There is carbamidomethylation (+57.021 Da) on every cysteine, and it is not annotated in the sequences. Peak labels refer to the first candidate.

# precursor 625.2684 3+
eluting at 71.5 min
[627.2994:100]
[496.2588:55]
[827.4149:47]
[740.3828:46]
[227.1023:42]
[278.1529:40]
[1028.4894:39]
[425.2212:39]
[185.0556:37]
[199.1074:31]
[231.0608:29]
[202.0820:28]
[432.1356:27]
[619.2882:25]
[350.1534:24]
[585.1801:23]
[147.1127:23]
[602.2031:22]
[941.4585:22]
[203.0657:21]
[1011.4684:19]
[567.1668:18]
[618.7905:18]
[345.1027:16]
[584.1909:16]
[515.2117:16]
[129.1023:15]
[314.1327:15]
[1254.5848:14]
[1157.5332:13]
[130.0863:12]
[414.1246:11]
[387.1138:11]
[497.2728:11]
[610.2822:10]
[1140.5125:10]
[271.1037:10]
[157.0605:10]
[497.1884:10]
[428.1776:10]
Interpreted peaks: 147.1127 -> y1; 278.1529 -> y2; 425.2212 -> y3; 496.2588 -> y4; 627.2994 -> y5; 740.3828 -> y6; 827.4149 -> y7; 941.4585 -> y8; 1028.4894 -> y9; 1157.5332 -> y10; 1254.5848 -> y11; 231.0608 -> b2; 345.1027 -> b3; 432.1356 -> b4; 129.1023 -> y1-18; 130.0863 -> y1-17; 1011.4684 -> y9-17; 1140.5125 -> y10-17; 618.7905 -> y11-18^2; 619.2882 -> y11-17^2; 414.1246 -> b4-18; 602.2031 -> b6-18; 203.0657 -> a2; 199.1074 -> TP internal; 202.0820 -> NS internal; 227.1023 -> PE internal; 314.1327 -> PES internal; 350.1534 -> MAF internal; 428.1776 -> PESN internal; 515.2117 -> PESNS internal
Rank 1: DDNSSTPESNSLMAFMK - firm
Chemical formula: C76H120N20O31S2
Monoisotopic mass: 1872.7870 Da
Mass error: -1.9 ppm
Explained intensity: 84%
Source protein: Putative lipoprotein (PBR_0668, D8DZR1)

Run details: In terms of species, the sample is from Segatella baroniae B14. Conditions of this sample: strain: B14; material: cells; medium: M2-B. The digest was prepared with trypsin. The peptide ions were fragmented by HCD; the mass spectrometer was Q Exactive HF.